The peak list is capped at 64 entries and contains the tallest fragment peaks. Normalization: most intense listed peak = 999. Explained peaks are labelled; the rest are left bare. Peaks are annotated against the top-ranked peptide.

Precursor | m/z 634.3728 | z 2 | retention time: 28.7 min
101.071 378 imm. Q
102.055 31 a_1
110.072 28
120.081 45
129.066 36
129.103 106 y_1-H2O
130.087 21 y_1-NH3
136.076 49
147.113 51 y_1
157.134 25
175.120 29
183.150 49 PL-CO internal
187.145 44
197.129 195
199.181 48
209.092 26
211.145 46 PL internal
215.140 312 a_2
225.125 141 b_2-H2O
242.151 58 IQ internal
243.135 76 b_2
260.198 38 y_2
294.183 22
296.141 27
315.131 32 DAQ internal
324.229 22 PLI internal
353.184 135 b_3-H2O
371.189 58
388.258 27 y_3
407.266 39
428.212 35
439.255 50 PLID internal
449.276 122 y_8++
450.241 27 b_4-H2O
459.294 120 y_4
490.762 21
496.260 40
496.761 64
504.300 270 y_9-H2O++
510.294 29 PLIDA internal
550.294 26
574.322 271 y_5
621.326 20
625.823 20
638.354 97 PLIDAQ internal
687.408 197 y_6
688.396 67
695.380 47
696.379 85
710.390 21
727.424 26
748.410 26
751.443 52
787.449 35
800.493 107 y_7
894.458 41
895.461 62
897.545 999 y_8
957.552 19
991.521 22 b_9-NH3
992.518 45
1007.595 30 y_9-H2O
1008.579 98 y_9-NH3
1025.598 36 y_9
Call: EIQPLIDAQLK [99%]
Modifications: none
Elemental formula: C57H98N14O18
Calculated mass: 1266.7184 Da
Precursor error: +10.0 ppm
Cleavages seen: 9 of 10
Neutral mass: 1266.731 Da

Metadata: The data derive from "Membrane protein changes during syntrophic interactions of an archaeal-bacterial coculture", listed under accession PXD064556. The study covers Nitratidesulfovibrio vulgaris str. Hildenborough and Methanococcus maripaludis S2. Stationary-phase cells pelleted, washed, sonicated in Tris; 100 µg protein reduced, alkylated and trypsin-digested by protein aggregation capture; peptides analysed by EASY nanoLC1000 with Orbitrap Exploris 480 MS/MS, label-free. The protease here was trypsin. MS2 spectra: HCD, acquired on Orbitrap Exploris 480.